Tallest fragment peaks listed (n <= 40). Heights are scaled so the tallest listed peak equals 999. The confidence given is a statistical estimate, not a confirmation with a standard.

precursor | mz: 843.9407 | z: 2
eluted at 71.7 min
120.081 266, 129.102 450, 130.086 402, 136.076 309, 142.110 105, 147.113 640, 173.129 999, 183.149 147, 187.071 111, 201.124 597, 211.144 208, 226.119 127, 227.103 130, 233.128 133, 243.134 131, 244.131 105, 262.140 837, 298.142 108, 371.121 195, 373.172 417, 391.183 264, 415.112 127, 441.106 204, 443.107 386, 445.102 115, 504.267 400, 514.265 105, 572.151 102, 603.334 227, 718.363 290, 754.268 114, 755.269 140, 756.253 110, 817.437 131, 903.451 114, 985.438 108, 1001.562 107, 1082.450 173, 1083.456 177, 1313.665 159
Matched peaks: 147.113 y_1 | 129.102 y_1-H2O | 130.086 y_1-NH3 | 136.076 imm(Y) | 120.081 imm(F) | 211.144 b_2 | 1313.665 y_11 | 183.149 a_2 | 903.451 y_7 | 298.142 internal-PEA | 514.265 y_4
Candidate sequences:
1. LPYPEAIFEIGYFK [90%]
Chemical formula: C85H119N15O21; Monoisotopic mass: 1685.8705 Da; Matched intensity: 29%; Bonds covered: 5 of 13; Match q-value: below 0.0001; Protein match: NAD-dependent protein deacetylase sirtuin-2 (SIRT2, A0A5F9D178); Residues: 191-204; Order not fixed by the main ion series: L1-P2, P4-I7, F8-I10, G11-F13

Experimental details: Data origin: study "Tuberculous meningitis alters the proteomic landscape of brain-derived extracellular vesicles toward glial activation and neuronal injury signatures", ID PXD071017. The biological material was derived from Oryctolagus cuniculus. The sample: material: brain-derived extracellular vesicles. Enzyme: trypsin. The instrument was Orbitrap Exploris 240.